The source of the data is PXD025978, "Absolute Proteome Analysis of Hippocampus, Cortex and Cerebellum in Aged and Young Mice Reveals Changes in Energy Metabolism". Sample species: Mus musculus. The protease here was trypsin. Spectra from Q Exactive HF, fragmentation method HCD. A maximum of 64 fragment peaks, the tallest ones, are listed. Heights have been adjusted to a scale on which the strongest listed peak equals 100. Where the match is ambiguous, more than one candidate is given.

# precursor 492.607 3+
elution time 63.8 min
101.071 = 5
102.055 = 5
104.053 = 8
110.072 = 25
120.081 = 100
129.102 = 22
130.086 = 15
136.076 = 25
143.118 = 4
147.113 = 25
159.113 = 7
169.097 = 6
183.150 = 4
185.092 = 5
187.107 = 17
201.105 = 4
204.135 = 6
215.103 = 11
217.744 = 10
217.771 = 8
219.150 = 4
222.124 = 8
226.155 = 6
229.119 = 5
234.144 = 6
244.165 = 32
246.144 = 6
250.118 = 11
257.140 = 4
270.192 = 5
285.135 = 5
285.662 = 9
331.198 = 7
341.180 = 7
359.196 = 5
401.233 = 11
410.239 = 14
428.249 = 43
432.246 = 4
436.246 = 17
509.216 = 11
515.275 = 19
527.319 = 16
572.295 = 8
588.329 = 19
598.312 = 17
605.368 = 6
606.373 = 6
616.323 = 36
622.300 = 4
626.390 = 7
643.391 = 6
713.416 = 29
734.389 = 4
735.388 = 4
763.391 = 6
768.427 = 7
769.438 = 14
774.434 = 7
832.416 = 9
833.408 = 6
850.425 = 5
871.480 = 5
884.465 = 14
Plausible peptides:
1) RIMNTFSVVPSPK - 0.99
Calculated mass: 1474.7966 Da; Intensity explained: 62%; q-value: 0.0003; Precursor neutral mass: 1474.799 Da; Cleavage: one end was not made by the enzyme; Residues the ladder does not order: R1-I2
Peak assignments:
101.071 = 5 none
102.055 = 5 none
104.053 = 8 imm M
110.072 = 25 none
120.081 = 100 imm F
129.102 = 22 y1-H2O+
130.086 = 15 y1-NH3+
136.076 = 25 none
143.118 = 4 none
147.113 = 25 y1+
159.113 = 7 int. SV-CO
169.097 = 6 int. SV-H2O
183.150 = 4 none
185.092 = 5 int. PS
187.107 = 17 int. SV
201.105 = 4 none
204.135 = 6 none
215.103 = 11 none
217.744 = 10 none
217.771 = 8 none
219.150 = 4 none
222.124 = 8 none
226.155 = 6 y2-H2O+
229.119 = 5 none
234.144 = 6 none
244.165 = 32 y2+
246.144 = 6 none
250.118 = 11 none
257.140 = 4 none
270.192 = 5 b2+
285.135 = 5 none
285.662 = 9 none
331.198 = 7 y3+
341.180 = 7 none
359.196 = 5 y10+++
401.233 = 11 b3+
410.239 = 14 y4-H2O+
428.249 = 43 y4+
432.246 = 4 none
436.246 = 17 none
509.216 = 11 none
515.275 = 19 b4+
527.319 = 16 y5+
572.295 = 8 none
588.329 = 19 a5+
598.312 = 17 b5-H2O+
605.368 = 6 none
606.373 = 6 none
616.323 = 36 b5+
622.300 = 4 none
626.390 = 7 y6+
643.391 = 6 none
713.416 = 29 y7+
734.389 = 4 none
735.388 = 4 none
763.391 = 6 b6+
768.427 = 7 none
769.438 = 14 none
774.434 = 7 none
832.416 = 9 b7-H2O+
833.408 = 6 none
850.425 = 5 b7+
871.480 = 5 none
884.465 = 14 none